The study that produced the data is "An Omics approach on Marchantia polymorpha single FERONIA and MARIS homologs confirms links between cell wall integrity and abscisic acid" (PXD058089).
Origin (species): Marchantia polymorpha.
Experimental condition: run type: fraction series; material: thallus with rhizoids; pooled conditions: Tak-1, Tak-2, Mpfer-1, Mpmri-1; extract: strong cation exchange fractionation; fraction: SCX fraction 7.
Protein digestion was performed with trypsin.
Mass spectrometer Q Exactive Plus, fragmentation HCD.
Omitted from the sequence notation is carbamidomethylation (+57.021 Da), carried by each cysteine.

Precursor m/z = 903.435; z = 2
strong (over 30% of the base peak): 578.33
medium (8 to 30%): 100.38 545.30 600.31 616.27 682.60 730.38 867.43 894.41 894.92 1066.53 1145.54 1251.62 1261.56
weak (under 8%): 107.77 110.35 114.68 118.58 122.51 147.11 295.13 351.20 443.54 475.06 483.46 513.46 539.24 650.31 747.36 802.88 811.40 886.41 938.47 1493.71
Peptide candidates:
1. SPQNQGQQAHGQPSVSR (99%)
Elemental formula: C72H116N28O27
Bonds covered: 8 of 16
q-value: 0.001
Neutral mass: 1804.855 Da
Peak assignments: 295.13 b3-H2O, 545.30 y5, 730.38 y7, 747.36 y14++, 802.88 y15-NH3++, 811.40 y15++, 867.43 y8, 894.41 p-H2O++, 894.92 p-NH3++, 938.47 y9, 1066.53 y10, 1251.62 y12, 1261.56 b12, 1493.71 y14